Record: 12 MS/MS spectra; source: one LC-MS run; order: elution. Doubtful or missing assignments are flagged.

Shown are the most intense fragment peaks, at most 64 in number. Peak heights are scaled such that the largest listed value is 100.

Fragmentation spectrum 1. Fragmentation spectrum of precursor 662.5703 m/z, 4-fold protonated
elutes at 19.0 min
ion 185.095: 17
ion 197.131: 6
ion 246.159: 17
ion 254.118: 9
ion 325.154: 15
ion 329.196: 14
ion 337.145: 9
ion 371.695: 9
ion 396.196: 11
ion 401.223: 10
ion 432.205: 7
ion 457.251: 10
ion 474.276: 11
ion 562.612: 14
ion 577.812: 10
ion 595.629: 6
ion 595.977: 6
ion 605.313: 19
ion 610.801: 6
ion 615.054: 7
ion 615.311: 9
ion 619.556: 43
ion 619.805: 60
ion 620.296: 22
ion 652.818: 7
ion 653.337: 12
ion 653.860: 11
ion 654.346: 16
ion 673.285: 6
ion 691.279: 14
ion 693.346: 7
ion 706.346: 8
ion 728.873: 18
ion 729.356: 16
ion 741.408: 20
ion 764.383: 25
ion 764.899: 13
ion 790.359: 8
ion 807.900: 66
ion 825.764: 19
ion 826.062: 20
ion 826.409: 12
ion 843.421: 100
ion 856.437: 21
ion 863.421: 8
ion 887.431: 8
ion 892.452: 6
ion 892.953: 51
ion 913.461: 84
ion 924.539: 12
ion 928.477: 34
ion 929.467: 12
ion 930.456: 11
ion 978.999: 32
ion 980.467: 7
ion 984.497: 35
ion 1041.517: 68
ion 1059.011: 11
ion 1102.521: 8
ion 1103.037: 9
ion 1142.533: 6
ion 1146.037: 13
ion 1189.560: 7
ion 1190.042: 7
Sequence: TAPSSSC[+57.0215]TAVASAASRPDSTHMVEAR
Estimated confidence: firm, 99%
Interpreted peaks:
- 246.159: y(2)
- 371.695: y(6)++
- 457.251: y(4)-NH3
- 474.276: y(4)
- 562.612: y(16)+++
- 595.629: y(17)+++
- 605.313: y(5)
- 691.279: b(7)
- 693.346: y(12)++
- 706.346: y(20)+++
- 728.873: y(13)++
- 764.383: y(14)++
- 807.900: y(15)++
- 826.409: y(7)-NH3
- 843.421: y(7)
- 892.953: y(17)++
- 928.477: y(18)++
- 930.456: y(8)
- 978.999: y(19)++
- 1059.011: y(20)++
- 1102.521: y(21)++
- 1142.533: y(10)
- 1146.037: y(22)++
- 1189.560: y(23)++

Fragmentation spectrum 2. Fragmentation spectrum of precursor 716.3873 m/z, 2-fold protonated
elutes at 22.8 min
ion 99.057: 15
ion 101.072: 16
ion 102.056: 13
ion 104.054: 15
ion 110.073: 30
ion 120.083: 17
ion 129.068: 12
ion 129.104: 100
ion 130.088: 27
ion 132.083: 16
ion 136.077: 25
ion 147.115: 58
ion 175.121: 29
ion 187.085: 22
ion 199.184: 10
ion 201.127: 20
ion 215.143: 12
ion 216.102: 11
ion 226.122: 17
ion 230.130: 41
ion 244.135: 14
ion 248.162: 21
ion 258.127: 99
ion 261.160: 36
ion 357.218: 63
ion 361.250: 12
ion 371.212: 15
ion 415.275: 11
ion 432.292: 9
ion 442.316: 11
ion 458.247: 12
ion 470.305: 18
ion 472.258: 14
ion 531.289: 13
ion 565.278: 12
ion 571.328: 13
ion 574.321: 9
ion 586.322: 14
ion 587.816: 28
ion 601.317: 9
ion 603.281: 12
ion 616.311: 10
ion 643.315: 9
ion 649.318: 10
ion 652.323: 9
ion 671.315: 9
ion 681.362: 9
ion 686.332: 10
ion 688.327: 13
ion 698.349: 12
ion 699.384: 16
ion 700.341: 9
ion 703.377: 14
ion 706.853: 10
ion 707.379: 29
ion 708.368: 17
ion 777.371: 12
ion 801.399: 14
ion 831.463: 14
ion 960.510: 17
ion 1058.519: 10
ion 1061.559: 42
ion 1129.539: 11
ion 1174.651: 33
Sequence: AWLTEKEEALNK
Estimated confidence: firm, 99%
Interpreted peaks:
- 102.056: imm(E)
- 129.104: y(1)-H2O
- 130.088: y(1)-NH3
- 147.115: y(1)
- 215.143: int LT
- 230.130: a(2)
- 244.135: y(2)-NH3
- 258.127: b(2)
- 261.160: y(2)
- 357.218: y(3)-NH3
- 371.212: b(3)
- 472.258: b(4)
- 531.289: y(9)++
- 574.321: y(5)
- 587.816: y(10)++
- 643.315: b(11)++
- 686.332: y(6)-NH3
- 703.377: y(6)
- 707.379: precursor-H2O++
- 831.463: y(7)
- 960.510: y(8)
- 1058.519: b(9)
- 1061.559: y(9)
- 1174.651: y(10)

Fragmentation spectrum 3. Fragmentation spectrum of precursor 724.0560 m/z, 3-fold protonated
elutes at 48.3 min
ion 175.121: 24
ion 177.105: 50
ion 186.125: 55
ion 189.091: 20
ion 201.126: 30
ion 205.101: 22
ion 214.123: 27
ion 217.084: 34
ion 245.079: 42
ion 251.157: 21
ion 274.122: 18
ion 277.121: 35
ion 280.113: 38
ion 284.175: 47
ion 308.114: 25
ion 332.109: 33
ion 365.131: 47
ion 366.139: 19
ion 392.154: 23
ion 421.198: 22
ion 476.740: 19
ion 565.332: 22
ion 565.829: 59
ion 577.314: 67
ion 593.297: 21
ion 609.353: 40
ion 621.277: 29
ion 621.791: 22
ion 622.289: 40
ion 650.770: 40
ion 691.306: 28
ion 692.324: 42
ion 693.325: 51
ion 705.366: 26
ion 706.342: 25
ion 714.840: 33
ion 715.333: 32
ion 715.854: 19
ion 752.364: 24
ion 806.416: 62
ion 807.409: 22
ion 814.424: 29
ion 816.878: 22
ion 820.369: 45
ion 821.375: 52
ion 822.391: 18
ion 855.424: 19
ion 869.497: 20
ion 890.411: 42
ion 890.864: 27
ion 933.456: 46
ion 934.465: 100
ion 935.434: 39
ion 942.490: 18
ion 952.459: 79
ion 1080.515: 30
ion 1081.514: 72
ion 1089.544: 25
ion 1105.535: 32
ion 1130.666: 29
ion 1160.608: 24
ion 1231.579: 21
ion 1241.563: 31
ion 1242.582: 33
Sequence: NVLVDNIELASTSSPEEKPK
Estimated confidence: tentative, 60%
Other contenders: another sequence or form - tentative, 40%
Interpreted peaks:
- 186.125: a(2)
- 214.123: b(2)
- 251.157: y(4)++
- 806.416: y(15)-H2O++
- 814.424: y(7)
- 1089.544: y(10)

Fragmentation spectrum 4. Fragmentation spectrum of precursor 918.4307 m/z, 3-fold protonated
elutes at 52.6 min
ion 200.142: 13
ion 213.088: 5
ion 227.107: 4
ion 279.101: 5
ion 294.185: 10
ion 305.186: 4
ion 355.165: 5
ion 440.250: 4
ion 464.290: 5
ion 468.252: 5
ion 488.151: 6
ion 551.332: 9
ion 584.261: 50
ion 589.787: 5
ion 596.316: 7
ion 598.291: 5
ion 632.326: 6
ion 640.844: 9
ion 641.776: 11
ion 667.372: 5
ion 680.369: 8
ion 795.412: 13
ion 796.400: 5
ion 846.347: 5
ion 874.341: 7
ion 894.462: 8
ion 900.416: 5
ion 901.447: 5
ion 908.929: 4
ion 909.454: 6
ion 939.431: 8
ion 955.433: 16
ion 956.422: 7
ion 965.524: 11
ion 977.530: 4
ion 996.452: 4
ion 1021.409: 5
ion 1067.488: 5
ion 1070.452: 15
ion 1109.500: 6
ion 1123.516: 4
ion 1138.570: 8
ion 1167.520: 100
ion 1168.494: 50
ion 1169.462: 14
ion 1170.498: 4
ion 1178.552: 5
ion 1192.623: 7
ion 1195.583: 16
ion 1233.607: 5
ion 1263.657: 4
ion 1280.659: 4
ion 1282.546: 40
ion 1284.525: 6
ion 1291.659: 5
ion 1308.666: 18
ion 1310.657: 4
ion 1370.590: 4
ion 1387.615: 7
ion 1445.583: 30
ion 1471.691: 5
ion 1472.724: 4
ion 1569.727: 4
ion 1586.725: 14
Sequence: AKPEGALQNNDGLYDPDC[+57.0215]DESGLFK
Estimated confidence: firm, 99%
Interpreted peaks:
- 200.142: b(2)
- 213.088: int DP
- 227.107: int PE
- 279.101: int YD
- 294.185: y(2)
- 355.165: int PEGA
- 464.290: y(4)
- 468.252: int PEGAL
- 488.151: int DPDC[+57.0215]
- 551.332: y(5)
- 584.261: y(10)++
- 589.787: b(12)-NH3++
- 598.291: b(12)++
- 641.776: y(11)++
- 667.372: b(7)
- 680.369: y(6)
- 795.412: y(7)
- 955.433: y(8)
- 1070.452: y(9)
- 1138.570: b(11)
- 1167.520: y(10)
- 1178.552: b(12)-NH3
- 1195.583: b(12)
- 1282.546: y(11)
- 1291.659: b(13)-NH3
- 1308.666: b(13)
- 1445.583: y(12)
- 1569.727: b(15)-NH3
- 1586.725: b(15)

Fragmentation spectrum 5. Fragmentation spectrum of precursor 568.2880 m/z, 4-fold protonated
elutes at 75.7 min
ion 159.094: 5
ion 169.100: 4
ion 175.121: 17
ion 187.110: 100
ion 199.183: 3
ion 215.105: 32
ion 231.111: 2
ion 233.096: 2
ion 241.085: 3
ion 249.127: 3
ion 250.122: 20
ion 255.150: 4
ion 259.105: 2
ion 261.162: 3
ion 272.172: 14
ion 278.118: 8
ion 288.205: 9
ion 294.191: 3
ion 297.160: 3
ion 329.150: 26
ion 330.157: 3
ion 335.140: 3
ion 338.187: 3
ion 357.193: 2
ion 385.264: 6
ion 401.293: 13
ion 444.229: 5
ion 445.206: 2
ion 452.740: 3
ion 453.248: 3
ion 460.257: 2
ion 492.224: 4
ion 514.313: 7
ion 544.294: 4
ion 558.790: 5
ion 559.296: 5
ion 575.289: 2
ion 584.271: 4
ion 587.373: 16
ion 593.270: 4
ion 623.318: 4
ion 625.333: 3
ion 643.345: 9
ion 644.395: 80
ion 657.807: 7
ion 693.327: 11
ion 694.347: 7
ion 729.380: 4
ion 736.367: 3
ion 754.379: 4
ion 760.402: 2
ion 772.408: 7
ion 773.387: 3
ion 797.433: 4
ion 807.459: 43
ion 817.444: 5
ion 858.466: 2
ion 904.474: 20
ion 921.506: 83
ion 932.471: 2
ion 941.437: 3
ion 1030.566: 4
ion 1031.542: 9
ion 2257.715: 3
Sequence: SIHSFMTHPEFAIEEELPR
Estimated confidence: good, 90%
Interpreted peaks:
- 175.121: y(1)
- 255.150: y(2)-NH3
- 272.172: y(2)
- 338.187: b(3)
- 385.264: y(3)
- 584.271: b(10)++
- 625.333: y(5)-H2O
- 643.345: y(5)
- 657.807: b(11)++
- 693.327: b(12)++
- 754.379: y(6)-H2O
- 941.437: b(8)
Likely also present: DVNYGWIIR [z=2] - b(2) 215.105, y(2) 288.205, b(3) 329.150, y(3) 401.293, y(4) 587.373, y(5) 644.395, y(6) 807.459, y(7) 921.506

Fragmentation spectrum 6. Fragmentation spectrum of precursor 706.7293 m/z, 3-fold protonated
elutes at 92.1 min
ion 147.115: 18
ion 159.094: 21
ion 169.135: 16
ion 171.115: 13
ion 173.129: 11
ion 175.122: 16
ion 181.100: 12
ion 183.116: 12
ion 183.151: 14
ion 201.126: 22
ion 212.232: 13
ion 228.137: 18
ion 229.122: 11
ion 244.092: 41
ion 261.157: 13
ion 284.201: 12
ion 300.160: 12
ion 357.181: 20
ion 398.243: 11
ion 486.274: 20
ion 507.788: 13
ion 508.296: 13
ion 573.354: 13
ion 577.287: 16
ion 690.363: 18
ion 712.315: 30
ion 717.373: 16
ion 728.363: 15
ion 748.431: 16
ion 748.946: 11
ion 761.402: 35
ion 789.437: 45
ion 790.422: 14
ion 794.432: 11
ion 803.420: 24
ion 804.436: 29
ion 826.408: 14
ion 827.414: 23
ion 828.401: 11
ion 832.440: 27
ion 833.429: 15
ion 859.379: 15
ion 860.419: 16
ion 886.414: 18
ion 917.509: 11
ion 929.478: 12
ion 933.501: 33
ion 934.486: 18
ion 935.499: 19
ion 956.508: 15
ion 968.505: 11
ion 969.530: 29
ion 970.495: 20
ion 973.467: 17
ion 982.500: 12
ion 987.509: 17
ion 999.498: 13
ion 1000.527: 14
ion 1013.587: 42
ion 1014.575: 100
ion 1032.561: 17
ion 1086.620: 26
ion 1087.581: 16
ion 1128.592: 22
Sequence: RVLGFSEPTVVTAALNC[+57.0215]VGK
Estimated confidence: good, 90%
Interpreted peaks:
- 147.115: y(1)
- 573.354: b(5)
- 577.287: y(5)
- 690.363: y(6)
- 761.402: y(7)
- 789.437: b(7)
- 832.440: y(8)
- 933.501: y(9)
- 969.530: b(9)-H2O
- 970.495: b(9)-NH3
- 1032.561: y(10)
- 1086.620: b(10)

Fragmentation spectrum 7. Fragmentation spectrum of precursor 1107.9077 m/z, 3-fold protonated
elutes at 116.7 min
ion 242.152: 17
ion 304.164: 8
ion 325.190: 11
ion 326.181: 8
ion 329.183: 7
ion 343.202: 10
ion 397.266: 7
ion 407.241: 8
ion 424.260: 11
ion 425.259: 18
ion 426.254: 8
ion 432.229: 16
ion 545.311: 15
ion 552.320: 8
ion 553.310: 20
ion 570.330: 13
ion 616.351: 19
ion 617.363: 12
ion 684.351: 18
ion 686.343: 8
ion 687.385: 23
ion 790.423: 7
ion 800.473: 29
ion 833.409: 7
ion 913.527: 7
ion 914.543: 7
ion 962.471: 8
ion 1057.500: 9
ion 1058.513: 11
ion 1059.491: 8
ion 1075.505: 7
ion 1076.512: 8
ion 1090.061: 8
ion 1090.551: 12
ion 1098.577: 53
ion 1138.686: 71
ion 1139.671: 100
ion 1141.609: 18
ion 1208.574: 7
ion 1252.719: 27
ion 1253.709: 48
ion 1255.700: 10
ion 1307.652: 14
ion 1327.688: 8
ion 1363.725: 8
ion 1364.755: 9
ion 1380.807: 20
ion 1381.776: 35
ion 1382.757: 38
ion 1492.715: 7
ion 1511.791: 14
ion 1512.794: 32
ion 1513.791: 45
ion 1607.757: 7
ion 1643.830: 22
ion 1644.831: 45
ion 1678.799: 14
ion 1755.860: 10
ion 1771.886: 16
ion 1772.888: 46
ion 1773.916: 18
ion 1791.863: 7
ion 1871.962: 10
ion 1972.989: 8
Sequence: VILEDVAMLHIKPDQFTYTSDHFETIMK
Estimated confidence: tentative, 60%
Other contenders: another sequence or form - tentative, 40%
Interpreted peaks:
- 1208.574: y(10)

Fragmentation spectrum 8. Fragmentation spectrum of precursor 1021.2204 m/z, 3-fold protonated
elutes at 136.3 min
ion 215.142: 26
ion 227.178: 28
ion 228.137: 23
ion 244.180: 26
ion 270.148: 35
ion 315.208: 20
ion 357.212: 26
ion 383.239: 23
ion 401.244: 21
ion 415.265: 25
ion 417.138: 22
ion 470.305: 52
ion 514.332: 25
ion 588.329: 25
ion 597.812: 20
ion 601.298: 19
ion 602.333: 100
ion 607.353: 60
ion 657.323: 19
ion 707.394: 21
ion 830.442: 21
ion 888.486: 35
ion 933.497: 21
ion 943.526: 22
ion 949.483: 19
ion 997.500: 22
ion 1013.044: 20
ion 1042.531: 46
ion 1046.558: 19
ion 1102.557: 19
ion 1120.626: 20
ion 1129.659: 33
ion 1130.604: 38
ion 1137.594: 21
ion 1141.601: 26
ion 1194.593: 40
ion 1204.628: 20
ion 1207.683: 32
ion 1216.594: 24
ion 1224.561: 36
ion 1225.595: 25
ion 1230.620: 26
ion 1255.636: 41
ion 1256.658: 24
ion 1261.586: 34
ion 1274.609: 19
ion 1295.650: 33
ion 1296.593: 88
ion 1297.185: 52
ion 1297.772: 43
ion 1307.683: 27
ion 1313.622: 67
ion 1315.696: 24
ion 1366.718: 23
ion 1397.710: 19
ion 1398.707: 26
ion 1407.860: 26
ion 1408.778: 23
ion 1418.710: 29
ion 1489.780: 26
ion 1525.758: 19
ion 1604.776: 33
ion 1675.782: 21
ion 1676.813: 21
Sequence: KDLLPSDMAVALLEAQAGTGHIIDPATSAR
Estimated confidence: good, 90%
Interpreted peaks:
- 270.148: int PAT
- 357.212: b(3)
- 470.305: b(4)
- 602.333: y(6)
- 830.442: y(8)
- 943.526: y(9)
- 1137.594: y(11)
- 1141.601: b(11)
- 1204.628: y(24)++
- 1230.620: b(24)++
- 1295.650: y(13)
- 1366.718: y(14)
- 1676.813: y(17)-H2O

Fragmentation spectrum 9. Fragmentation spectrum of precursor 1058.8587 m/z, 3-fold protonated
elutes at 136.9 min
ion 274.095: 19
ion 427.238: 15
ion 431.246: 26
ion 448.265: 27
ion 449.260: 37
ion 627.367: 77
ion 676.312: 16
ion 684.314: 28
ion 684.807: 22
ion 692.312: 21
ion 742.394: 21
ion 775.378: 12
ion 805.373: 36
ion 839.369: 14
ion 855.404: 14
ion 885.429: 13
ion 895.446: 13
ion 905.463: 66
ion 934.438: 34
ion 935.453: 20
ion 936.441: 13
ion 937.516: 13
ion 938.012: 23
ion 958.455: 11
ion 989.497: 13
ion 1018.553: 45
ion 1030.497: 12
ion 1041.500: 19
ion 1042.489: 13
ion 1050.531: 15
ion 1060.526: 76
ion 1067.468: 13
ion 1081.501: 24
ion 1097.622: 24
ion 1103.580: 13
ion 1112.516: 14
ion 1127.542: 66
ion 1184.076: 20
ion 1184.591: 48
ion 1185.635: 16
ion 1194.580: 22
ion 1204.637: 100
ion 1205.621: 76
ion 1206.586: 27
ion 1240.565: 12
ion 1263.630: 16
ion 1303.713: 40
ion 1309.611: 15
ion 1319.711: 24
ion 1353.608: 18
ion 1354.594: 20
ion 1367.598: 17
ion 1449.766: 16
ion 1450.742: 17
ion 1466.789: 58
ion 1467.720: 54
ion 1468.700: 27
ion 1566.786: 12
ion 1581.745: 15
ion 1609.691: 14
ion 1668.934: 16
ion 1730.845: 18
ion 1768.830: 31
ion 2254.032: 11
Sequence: LEPHDDQVFLDGNEVYVWIYDPVHFK
Estimated confidence: good, 90%
Interpreted peaks:
- 431.246: y(3)
- 627.367: y(5)
- 692.312: int PHDDQV
- 742.394: y(6)
- 805.373: b(14)++
- 905.463: y(7)
- 934.438: b(8)
- 936.441: b(16)++
- 1018.553: y(8)
- 1081.501: b(9)
- 1194.580: b(10)
- 1204.637: y(9)
- 1303.713: y(10)
- 1309.611: b(11)
- 1449.766: y(11)-NH3
- 1466.789: y(11)

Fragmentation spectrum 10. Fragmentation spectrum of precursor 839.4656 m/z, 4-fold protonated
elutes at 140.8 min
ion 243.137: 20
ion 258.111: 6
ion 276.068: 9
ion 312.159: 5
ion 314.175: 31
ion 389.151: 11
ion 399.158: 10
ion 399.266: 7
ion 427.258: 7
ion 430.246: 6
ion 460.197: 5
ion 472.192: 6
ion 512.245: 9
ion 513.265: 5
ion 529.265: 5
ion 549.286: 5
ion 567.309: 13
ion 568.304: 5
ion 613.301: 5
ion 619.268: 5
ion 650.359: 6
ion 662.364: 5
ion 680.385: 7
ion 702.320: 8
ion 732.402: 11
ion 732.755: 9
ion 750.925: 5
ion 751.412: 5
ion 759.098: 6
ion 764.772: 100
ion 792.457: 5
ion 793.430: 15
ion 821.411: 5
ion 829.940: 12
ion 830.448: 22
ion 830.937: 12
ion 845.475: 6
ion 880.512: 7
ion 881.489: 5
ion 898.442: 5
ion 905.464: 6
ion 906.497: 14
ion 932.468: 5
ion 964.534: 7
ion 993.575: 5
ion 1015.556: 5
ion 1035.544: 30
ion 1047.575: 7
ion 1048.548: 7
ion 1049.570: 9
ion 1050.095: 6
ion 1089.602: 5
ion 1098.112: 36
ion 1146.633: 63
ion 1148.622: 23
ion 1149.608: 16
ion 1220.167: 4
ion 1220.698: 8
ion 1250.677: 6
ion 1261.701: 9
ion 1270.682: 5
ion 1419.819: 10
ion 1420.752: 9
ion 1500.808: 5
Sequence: LEAIC[+57.0215]DITFPPGLSQLVHLQELSLLHSPAR
Estimated confidence: firm, 99%
Interpreted peaks:
- 243.137: b(2)
- 258.111: int QE
- 276.068: int C[+57.0215]D
- 314.175: b(3)
- 389.151: int IC[+57.0215]D
- 427.258: b(4)
- 430.246: y(4)
- 549.286: y(5)-H2O
- 567.309: y(5)
- 662.364: y(6)-H2O
- 680.385: y(6)
- 702.320: b(6)
- 732.402: y(20)+++
- 750.925: y(13)++
- 764.772: y(21)+++
- 880.512: y(8)
- 898.442: b(8)-H2O
- 964.534: y(17)++
- 993.575: y(9)
- 1089.602: y(20)-NH3++
- 1098.112: y(20)++
- 1146.633: y(21)++
- 1220.167: y(22)++
- 1250.677: y(11)
- 1261.701: y(23)-H2O++
- 1270.682: y(23)++
- 1500.808: y(13)

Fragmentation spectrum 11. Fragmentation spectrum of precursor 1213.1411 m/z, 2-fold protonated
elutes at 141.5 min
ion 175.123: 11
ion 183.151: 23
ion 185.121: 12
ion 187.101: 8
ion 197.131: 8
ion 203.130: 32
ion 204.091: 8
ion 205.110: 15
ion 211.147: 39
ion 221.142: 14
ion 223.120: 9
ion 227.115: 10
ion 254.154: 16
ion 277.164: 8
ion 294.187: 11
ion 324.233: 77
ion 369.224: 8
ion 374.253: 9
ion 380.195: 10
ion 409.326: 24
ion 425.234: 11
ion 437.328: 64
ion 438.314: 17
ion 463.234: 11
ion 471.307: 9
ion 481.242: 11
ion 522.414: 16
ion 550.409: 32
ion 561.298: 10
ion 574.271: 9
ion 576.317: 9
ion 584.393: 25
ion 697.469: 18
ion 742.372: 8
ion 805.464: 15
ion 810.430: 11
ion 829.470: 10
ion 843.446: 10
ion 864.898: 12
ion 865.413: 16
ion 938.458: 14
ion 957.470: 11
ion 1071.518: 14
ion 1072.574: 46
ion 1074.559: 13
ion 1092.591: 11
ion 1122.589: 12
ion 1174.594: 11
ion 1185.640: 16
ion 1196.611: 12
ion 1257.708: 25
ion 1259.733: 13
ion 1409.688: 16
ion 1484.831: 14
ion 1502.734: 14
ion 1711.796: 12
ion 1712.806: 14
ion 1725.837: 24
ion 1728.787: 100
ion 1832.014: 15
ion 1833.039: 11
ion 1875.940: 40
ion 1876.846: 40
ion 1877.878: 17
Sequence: LPILIFPEGTC[+57.0215]INNTSVMMFK
Estimated confidence: good, 90%
Interpreted peaks:
- 183.151: a(2)
- 211.147: b(2)
- 294.187: y(2)
- 324.233: b(3)
- 425.234: y(3)
- 471.307: int LIFP
- 550.409: b(5)
- 584.393: int PILIF
- 697.469: b(6)
- 742.372: y(6)
- 864.898: y(15)++
- 957.470: y(8)
- 1071.518: y(9)
- 1711.796: y(15)-NH3
- 1712.806: y(15)-NH3 isotope
- 1728.787: y(15)

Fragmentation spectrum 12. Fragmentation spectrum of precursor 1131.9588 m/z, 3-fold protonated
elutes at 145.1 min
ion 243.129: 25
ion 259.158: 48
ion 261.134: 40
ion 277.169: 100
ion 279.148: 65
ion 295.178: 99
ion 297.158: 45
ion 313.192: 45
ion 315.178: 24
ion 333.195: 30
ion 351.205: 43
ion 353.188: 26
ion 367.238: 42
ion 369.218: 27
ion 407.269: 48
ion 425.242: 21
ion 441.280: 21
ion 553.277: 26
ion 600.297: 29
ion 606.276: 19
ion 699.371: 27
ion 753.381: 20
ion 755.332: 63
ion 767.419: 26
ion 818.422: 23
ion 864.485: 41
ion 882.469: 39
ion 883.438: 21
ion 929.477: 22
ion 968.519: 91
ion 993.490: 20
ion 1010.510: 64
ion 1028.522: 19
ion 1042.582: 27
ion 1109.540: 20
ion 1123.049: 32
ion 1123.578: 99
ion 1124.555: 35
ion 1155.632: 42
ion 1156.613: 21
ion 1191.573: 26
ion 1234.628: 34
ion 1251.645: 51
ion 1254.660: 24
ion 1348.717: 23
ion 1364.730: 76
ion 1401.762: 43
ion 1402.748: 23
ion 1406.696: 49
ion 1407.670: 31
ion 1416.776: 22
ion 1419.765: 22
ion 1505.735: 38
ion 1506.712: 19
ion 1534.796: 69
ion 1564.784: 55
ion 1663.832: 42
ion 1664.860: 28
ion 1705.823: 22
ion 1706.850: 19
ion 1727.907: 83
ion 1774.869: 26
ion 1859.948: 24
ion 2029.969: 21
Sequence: GAALLSWVNSLHVADPVEAVLQLQDC[+57.0215]SIFIK
Estimated confidence: good, 90%
Interpreted peaks:
- 295.178: b(4)-H2O
- 313.192: b(4)
- 407.269: y(3)
- 699.371: b(7)
- 767.419: y(6)
- 993.490: y(8)-NH3
- 1010.510: y(8)
- 1123.578: y(9)
- 1234.628: y(10)-NH3
- 1251.645: y(10)
- 1348.717: b(13)
- 1364.730: y(11)
- 1401.762: b(14)-H2O
- 1402.748: b(14)-NH3
- 1419.765: b(14)
- 1534.796: b(15)
- 1859.948: b(18)

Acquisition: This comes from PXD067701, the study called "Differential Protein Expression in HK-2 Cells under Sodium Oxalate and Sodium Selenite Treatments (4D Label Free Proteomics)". Sample source (organism): Homo sapiens. Recorded for this sample: strain: HK-2; material: cells; treatment: sodium oxalate. Protease: trypsin. Setup: Q Exactive, HCD.